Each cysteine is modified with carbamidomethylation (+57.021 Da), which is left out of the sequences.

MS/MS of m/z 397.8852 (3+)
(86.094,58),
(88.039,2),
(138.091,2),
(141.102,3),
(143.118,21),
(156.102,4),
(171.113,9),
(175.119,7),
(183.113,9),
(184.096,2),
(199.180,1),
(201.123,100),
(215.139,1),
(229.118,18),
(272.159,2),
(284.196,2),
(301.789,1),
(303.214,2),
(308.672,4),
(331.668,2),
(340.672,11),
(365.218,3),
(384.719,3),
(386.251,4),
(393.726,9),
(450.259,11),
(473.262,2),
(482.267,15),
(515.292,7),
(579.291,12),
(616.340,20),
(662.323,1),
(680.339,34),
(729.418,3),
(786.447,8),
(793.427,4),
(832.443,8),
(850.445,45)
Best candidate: DLLGLTEM(+15.99)KR
Estimated confidence: 0.99
Mods: oxidation on M8 | Chemical formula: C50H90N14O17S | Calculated mass: 1190.6329 Da | Intensity explained: 87% | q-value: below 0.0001 | Protein's organism: Sordaria macrospora | Neutral mass: 1190.634 Da | Order not shown by the fragments: D1-L2, E7-M8
Fragment matches:
  86.094 imm L/I
  88.039 a1
  143.118 int. LG-CO
  171.113 int. LG
  175.119 y1
  201.123 a2
  215.139 int. LT
  229.118 b2
  272.159 int. GLT
  284.196 int. LLG
  303.214 y2
  308.672 y5-CH4SO²⁺
  331.668 y5-H2O²⁺
  340.672 y5²⁺
  386.251 y3-CH4SO
  473.262 y8-H2O²⁺
  482.267 y8²⁺
  515.292 y4-CH4SO
  579.291 y4
  616.340 y5-CH4SO
  662.323 y5-H2O
  680.339 y5
  786.447 y7-CH4SO
  793.427 y6
  850.445 y7

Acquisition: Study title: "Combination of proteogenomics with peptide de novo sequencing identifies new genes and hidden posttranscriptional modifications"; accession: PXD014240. Organism(s): Sordaria macrospora. Experimental condition: strain: R19027 (wild type); genotype: wild type; genome: PRJNA391581; material: mycelium; time: 7 days; medium: BMM liquid medium; method: trypsin digestion, pH 8. Digestion of the proteins employed trypsin.